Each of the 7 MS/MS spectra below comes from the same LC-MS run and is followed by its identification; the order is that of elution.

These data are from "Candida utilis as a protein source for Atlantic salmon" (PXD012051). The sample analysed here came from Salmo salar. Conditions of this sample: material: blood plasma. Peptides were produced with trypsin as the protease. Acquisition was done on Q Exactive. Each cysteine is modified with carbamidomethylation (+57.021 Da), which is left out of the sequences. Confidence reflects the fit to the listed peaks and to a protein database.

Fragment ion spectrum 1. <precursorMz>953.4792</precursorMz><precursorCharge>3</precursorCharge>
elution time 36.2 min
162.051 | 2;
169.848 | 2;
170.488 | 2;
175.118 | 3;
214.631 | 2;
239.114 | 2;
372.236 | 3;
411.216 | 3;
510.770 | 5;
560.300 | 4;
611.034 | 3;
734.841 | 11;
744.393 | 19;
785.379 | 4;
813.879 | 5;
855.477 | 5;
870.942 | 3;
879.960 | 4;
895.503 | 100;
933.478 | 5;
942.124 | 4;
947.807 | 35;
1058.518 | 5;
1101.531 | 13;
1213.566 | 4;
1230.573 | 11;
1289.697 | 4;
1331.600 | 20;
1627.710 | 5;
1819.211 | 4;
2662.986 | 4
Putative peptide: SKRPSAYMVVLGTHTEGGNEPSKQER
Conf.: 0.90
Modifications: none | Molecular formula: C120H196N38O41S | Organism: Salmo salar
Assignments:
* 175.118 = y1
* 239.114 = int(TH)
* 372.236 = b3
* 510.770 = b9 2+
* 560.300 = b10 2+
* 734.841 = y13 2+
* 744.393 = y6
* 785.379 = y14 2+
* 813.879 = y15 2+
* 870.942 = b16-NH3 2+
* 947.807 = parent-NH3 3+
* 1101.531 = y10
* 1213.566 = y11-NH3
* 1230.573 = y11
* 1289.697 = b12
* 1331.600 = y12

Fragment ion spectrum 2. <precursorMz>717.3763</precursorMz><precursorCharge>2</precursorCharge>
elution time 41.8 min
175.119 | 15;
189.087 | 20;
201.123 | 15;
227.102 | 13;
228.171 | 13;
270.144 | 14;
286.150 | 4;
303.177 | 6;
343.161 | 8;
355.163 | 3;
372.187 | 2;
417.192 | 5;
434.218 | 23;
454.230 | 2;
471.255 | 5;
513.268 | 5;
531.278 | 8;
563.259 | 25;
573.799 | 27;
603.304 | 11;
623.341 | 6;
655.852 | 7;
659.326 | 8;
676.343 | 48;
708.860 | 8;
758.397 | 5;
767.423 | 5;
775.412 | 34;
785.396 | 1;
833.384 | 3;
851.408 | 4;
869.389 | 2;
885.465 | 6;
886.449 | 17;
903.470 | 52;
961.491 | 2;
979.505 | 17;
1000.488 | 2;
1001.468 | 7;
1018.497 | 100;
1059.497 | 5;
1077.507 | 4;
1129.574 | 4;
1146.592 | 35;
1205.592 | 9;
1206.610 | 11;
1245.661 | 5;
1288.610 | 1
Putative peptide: TSVKDQVIEMQR
Conf.: 0.99
Modifications: none | Molecular formula: C59H104N18O21S | Organism: Salmo salar
Assignments:
* 175.119 = y1
* 189.087 = b2
* 228.171 = int(VK)
* 270.144 = b3-H2O
* 286.150 = y2-NH3
* 303.177 = y2
* 343.161 = int(DQV)
* 372.187 = int(KDQ)
* 417.192 = y3-NH3
* 434.218 = y3
* 471.255 = int(VKDQ)
* 513.268 = b5-H2O
* 531.278 = b5
* 563.259 = y4
* 573.799 = y9 2+
* 676.343 = y5
* 708.860 = parent-NH3 2+
* 758.397 = b7
* 775.412 = y6
* 885.465 = y7-H2O
* 886.449 = y7-NH3
* 903.470 = y7
* 1000.488 = y8-H2O
* 1001.468 = y8-NH3
* 1018.497 = y8
* 1129.574 = y9-NH3
* 1146.592 = y9
* 1245.661 = y10

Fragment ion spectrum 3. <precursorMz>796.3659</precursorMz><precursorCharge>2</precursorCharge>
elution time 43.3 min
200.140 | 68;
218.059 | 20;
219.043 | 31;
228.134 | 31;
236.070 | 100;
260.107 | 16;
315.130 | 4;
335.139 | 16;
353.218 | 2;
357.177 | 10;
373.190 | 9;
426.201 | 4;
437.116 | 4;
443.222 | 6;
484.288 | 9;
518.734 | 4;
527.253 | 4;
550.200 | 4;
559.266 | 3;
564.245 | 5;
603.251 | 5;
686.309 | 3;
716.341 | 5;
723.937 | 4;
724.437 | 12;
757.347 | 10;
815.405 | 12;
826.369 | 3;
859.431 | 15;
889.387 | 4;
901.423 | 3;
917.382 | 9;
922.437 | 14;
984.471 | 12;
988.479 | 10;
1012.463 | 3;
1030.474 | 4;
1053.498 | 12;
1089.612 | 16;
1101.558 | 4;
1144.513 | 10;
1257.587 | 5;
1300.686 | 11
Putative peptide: NIEGQKENACLVCG
Conf.: 0.90
Modifications: only the fixed ones | Molecular formula: C63H106N20O24S2 | Organism: Salmo salar
Assignments:
* 200.140 = a2
* 218.059 = y2-H2O
* 228.134 = b2
* 236.070 = y2
* 260.107 = int(VC)
* 315.130 = int(EGQ)
* 335.139 = y3
* 357.177 = b3
* 373.190 = int(CLV)
* 443.222 = int(EGQK)
* 564.245 = b10-NH3 2+
* 984.471 = b9
* 1144.513 = b10
* 1257.587 = b11

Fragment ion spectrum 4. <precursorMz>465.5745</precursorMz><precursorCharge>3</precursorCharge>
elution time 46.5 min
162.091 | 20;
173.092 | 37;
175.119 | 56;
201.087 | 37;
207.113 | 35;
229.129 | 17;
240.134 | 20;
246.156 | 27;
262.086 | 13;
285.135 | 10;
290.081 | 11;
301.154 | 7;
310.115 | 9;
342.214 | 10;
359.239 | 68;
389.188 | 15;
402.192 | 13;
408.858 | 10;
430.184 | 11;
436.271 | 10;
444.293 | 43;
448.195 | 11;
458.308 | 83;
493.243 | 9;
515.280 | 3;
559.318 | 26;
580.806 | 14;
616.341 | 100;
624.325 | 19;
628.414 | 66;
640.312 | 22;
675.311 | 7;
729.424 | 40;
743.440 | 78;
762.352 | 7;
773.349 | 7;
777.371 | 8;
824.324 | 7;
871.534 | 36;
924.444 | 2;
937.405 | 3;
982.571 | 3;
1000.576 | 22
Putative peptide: FSCEKDGIVLAR
Conf.: 0.99
Modifications: only the fixed ones | Molecular formula: C60H99N17O19S
Assignments:
* 175.119 = y1
* 207.113 = a2
* 229.129 = y2-NH3
* 246.156 = y2
* 262.086 = int(CE-CO)
* 290.081 = int(CE)
* 342.214 = y3-NH3
* 359.239 = y3
* 436.271 = y8 2+
* 458.308 = y4
* 580.806 = y10 2+
* 624.325 = y11 2+
* 628.414 = y6
* 743.440 = y7
* 824.324 = b7
* 871.534 = y8
* 937.405 = b8
* 982.571 = y9-H2O
* 1000.576 = y9

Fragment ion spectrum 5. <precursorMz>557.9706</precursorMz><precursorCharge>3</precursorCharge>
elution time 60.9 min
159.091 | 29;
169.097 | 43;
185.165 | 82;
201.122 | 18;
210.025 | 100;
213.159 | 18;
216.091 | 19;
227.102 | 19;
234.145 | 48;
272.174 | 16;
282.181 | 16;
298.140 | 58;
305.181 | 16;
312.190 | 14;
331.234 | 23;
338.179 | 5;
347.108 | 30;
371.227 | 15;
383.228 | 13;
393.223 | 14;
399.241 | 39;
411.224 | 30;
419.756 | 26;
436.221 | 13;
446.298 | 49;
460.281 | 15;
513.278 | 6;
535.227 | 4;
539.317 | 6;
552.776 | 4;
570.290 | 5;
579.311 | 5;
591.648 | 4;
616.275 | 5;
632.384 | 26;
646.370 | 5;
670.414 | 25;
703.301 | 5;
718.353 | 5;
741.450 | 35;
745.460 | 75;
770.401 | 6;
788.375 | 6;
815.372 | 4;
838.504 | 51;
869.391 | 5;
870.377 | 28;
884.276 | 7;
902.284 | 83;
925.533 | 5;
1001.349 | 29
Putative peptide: GM[Oxidation]KAETLSPAIPEALK
Conf.: 0.90
Modifications: oxidation on M2 | Molecular formula: C73H126N18O24S | Organism: Salmo salar
Assignments:
* 331.234 = y3
* 371.227 = y7 2+
* 419.756 = y8 2+
* 460.281 = y4
* 539.317 = y5-H2O
* 570.290 = b6-CH4SO
* 616.275 = b6-H2O
* 670.414 = y6
* 741.450 = y7
* 770.401 = b8-CH4SO
* 838.504 = y8
* 925.533 = y9

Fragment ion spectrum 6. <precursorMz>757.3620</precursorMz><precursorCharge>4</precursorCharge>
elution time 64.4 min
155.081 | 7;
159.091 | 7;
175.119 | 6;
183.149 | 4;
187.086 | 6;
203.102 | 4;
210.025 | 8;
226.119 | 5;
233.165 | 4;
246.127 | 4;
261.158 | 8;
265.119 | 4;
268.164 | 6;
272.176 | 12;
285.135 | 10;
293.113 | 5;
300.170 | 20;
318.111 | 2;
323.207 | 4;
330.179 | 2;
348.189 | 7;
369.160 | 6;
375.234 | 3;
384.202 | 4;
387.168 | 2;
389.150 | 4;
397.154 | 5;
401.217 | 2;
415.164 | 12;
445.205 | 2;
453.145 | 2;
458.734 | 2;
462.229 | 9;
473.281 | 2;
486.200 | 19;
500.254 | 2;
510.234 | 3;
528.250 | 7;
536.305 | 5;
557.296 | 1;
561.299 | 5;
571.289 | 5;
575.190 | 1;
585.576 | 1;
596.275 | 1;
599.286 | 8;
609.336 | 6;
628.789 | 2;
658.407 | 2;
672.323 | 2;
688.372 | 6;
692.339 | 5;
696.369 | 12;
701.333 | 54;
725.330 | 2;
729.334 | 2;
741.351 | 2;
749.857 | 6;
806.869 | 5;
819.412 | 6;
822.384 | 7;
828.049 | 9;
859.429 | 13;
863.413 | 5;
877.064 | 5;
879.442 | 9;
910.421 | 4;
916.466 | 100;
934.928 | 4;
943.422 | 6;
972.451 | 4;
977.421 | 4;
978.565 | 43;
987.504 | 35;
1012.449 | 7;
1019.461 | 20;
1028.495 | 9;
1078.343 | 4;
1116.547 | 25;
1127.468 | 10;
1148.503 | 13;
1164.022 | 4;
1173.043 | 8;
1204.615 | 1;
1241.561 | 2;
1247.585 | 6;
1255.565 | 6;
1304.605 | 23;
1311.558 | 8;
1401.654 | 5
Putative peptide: IWVFHSNSGLCLDNKKDYCQVNSNK
Conf.: 0.99
Modifications: only the fixed ones | Molecular formula: C131H200N38O41S2
Assignments:
* 159.091 = imm W
* 261.158 = y2
* 272.176 = a2
* 300.170 = b2
* 330.179 = y3-H2O
* 348.189 = y3
* 384.202 = int(VFH)
* 389.150 = int(CLD)
* 445.205 = y4-NH3
* 462.229 = y4
* 561.299 = y5
* 571.289 = b10 2+
* 672.323 = b17 3+
* 692.339 = y11 2+
* 806.869 = y13 2+
* 822.384 = b14 2+
* 863.413 = y14 2+
* 934.928 = y15-NH3 2+
* 943.422 = y15 2+
* 1012.449 = y8
* 1019.461 = y17-H2O 2+
* 1028.495 = b9
* 1127.468 = y9
* 1164.022 = y20-NH3 2+
* 1255.565 = y10

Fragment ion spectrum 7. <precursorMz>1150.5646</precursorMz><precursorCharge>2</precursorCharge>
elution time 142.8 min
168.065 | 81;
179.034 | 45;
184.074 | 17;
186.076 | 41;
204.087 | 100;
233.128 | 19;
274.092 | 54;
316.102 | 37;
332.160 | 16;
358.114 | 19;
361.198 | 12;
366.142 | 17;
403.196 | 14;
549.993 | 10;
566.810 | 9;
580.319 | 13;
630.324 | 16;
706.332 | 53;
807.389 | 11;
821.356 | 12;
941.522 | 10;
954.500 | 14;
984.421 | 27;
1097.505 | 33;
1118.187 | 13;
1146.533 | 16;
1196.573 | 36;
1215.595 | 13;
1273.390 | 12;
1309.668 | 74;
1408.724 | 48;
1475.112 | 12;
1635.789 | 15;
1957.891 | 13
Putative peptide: MMPYAANLVLVLYDCSGNLR
Conf.: 0.90
Modifications: only the fixed ones | Molecular formula: C101H162N26O29S3 | Organism: Salmo salar
Assignments:
* 332.160 = int(PYA)
* 403.196 = int(PYAA)
* 630.324 = int(PYAANL)
* 706.332 = y6
* 821.356 = y7
* 984.421 = y8
* 1097.505 = y9
* 1196.573 = y10
* 1309.668 = y11
* 1408.724 = y12